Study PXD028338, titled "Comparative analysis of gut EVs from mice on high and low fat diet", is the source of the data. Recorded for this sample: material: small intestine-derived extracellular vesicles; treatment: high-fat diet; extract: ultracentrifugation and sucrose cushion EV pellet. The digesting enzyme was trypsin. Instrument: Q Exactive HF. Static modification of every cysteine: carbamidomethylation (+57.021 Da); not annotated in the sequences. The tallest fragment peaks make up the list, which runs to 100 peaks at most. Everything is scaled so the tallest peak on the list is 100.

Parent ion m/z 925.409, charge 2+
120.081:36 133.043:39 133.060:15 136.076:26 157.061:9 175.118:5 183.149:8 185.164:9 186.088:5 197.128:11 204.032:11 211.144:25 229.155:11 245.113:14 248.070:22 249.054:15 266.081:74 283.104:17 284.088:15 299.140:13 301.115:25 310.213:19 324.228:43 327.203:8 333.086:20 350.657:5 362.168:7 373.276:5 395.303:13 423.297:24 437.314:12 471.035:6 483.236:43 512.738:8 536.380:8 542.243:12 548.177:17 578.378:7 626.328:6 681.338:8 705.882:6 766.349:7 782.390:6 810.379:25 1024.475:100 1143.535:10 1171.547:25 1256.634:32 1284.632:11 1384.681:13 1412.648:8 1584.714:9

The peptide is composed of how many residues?
It contains 15 residues.

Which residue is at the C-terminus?
It is serine (S).

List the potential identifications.
YYRPTEVDFLQGDCS, probability 0.99

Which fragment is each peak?
1024.475: b8
266.081: y2
483.236: b3
133.043: Imm-C(cam)
120.081: Imm-F
1256.634: a10
136.076: Imm-Y
1171.547: b9
301.115: internal QGD
810.379: b6
248.070: y2-H2O
333.086: internal GDC
548.177: y5-H2O
299.140: a2
542.243: internal PTEVD
1284.632: b10
681.338: b5
512.738: b8++
782.390: a6
186.088: internal QG

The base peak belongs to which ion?
The m/z 1024.475 peak is b8, meaning the first 8 residues (YYRPTEVD), charge 1+.